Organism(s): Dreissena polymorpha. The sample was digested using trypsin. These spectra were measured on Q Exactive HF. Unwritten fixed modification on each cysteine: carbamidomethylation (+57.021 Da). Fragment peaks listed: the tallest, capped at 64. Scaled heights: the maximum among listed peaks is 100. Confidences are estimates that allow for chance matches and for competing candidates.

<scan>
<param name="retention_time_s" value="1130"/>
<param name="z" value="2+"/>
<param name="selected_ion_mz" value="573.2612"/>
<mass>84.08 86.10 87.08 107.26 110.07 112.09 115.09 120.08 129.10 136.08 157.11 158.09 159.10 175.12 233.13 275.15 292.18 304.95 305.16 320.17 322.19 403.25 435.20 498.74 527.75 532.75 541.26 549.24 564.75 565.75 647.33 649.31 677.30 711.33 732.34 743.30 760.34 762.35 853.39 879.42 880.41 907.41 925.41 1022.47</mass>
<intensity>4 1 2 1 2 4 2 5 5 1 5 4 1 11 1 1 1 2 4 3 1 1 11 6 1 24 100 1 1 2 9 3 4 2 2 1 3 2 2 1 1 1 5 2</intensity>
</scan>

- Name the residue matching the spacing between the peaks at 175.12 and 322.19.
  Between the peaks lies a gap of 147.07, matching phenylalanine (F), for which the residue mass is 147.07.

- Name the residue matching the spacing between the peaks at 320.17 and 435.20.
  The residue matching the gap of 115.03 is aspartate (D), residue mass 115.03.

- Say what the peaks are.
  175.12 y(1) | 322.19 y(2) | 711.33 y(6) | 320.17 b(2) | 435.20 b(3) | 549.24 b(5) | 677.30 b(6) | 157.11 y(1)-18 | 158.09 y(1)-17 | 305.16 y(2)-17 | 647.33 y(6)-64 | 762.35 y(7)-64 | 292.18 a(2) | 649.31 a(6) | 541.26 prec-64^2+ | 564.75 prec-17^2+ | 112.09 immonium R-17 | 120.08 immonium F | 136.08 immonium Y

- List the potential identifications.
  RYDGGQM[Oxidation]FR
Assignment confidence: confident, 99%

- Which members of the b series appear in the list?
  b2, b3, b5 and b6.

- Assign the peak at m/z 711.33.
  m/z: 711.33 | Ion: y(6) | Description: the last 6 residues (GGQMFR), charge 1+